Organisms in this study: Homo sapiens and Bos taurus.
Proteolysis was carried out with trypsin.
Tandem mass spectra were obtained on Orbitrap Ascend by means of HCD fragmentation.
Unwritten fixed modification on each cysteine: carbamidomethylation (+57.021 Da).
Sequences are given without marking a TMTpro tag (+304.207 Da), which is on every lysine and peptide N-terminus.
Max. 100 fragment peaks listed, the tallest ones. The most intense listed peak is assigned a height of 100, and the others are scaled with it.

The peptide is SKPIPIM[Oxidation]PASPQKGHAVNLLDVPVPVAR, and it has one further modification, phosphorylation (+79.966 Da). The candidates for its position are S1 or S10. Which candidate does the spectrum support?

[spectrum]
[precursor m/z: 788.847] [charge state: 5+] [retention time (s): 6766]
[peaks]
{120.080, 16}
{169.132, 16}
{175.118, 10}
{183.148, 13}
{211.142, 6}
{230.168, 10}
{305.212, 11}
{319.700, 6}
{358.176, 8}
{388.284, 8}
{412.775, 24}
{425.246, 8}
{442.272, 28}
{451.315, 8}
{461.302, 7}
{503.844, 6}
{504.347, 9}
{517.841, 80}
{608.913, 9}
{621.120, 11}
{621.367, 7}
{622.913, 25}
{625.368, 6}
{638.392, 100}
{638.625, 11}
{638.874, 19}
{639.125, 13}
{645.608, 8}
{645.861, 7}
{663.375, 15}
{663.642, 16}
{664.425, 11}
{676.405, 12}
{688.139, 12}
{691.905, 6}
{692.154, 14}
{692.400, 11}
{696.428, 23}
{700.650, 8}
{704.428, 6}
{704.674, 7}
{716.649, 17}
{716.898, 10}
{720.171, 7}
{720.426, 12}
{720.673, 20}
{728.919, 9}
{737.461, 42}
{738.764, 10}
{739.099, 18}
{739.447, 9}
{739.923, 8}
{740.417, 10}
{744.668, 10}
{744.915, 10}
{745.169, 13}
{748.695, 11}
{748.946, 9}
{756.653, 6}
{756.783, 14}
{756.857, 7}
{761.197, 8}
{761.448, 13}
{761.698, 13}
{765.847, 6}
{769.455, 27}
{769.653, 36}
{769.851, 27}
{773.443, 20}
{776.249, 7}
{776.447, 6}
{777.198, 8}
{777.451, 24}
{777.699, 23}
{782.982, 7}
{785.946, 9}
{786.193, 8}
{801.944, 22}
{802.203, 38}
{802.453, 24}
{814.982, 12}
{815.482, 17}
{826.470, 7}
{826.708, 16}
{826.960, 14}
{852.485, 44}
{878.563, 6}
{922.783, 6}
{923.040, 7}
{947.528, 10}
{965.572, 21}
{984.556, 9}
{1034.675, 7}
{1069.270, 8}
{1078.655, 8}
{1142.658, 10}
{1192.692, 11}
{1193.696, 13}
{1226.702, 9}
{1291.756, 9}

The assignment to S10 agrees with b2++ at 412.775, b4++ at 517.841 and b6++ at 622.913, while the assignment to S1 does not. site: S10 | peptide: SKPIPIM[Oxidation]PAS[Phospho]PQKGHAVNLLDVPVPVAR.

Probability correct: 99%
Ion assignments:
638.392 → y6
517.841 → b4++
852.485 → y8
737.461 → y7
442.272 → y4
622.913 → b6++
412.775 → b2++
696.428 → b7++
965.572 → y9
739.099 → y18+++ iso1
815.482 → b10-H3PO4++ iso1
1193.696 → y11 iso1
720.426 → y7-NH3
814.982 → b10-H3PO4++
1192.692 → y11
305.212 → intact tag
738.764 → y18+++
175.118 → y1
1291.756 → y12
425.246 → y4-NH3
358.176 → int. PIM[Oxidation]
1078.655 → y10
1034.675 → b4
621.367 → y6-NH3
461.302 → b3++
319.700 → y6++